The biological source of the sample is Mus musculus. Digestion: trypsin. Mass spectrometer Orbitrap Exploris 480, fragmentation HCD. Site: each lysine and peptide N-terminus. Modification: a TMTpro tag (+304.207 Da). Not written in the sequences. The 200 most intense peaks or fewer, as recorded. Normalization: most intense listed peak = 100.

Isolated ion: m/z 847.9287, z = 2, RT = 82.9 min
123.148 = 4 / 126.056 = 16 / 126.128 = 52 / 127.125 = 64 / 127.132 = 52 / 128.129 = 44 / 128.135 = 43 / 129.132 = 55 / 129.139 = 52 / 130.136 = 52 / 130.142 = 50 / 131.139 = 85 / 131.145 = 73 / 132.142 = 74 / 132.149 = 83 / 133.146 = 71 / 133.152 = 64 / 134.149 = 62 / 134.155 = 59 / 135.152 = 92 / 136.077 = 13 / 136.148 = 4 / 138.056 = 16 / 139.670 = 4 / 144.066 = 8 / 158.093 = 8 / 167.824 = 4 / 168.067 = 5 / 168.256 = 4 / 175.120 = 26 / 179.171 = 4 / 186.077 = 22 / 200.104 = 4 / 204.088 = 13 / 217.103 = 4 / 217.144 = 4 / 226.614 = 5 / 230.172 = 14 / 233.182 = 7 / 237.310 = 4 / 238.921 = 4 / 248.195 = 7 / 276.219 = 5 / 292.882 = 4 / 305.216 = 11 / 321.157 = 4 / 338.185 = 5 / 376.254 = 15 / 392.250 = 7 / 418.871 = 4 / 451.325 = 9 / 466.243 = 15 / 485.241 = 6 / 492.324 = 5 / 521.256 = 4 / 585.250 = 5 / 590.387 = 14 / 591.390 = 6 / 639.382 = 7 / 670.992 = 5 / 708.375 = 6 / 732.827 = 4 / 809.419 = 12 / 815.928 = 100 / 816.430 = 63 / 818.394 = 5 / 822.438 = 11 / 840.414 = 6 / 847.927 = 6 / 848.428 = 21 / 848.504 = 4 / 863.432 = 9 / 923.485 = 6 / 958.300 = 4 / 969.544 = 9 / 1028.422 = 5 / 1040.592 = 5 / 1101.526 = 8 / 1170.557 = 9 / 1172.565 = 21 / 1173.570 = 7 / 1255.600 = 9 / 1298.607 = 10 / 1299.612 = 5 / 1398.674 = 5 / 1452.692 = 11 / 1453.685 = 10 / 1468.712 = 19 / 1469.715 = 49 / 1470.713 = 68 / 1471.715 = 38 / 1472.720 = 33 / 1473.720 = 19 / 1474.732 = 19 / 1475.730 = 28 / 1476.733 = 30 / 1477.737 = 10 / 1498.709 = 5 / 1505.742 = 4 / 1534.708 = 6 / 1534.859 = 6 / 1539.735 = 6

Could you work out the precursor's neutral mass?
That works out to 1693.843 Da: (m/z − 1.00728) × 2.

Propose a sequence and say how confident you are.
AM[+15.9949]AYETLEQYR (prob. 0.99)

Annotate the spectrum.
  126.128 reporter
  127.125 reporter
  127.132 reporter
  128.129 reporter
  128.135 reporter
  129.132 reporter
  129.139 reporter
  130.136 reporter
  130.142 reporter
  131.139 reporter
  131.145 reporter
  132.142 reporter
  132.149 reporter
  133.146 reporter
  133.152 reporter
  134.149 reporter
  134.155 reporter
  135.152 reporter
  136.077 Imm-Y
  158.093 y1-NH3
  175.120 y1
  305.216 intact tag
  321.157 y2-NH3
  338.185 y2
  376.254 b1
  466.243 y3
  708.375 y5
  809.419 y6
  815.928 p-CH4SO 2+
  816.430 p-CH4SO 2+ isotope
  822.438 b5-CH4SO
  847.927 p 2+
  923.485 b6-CH4SO
  1101.526 y8
  1172.565 y9
  1173.570 y9 isotope
  1255.600 y10-CH4SO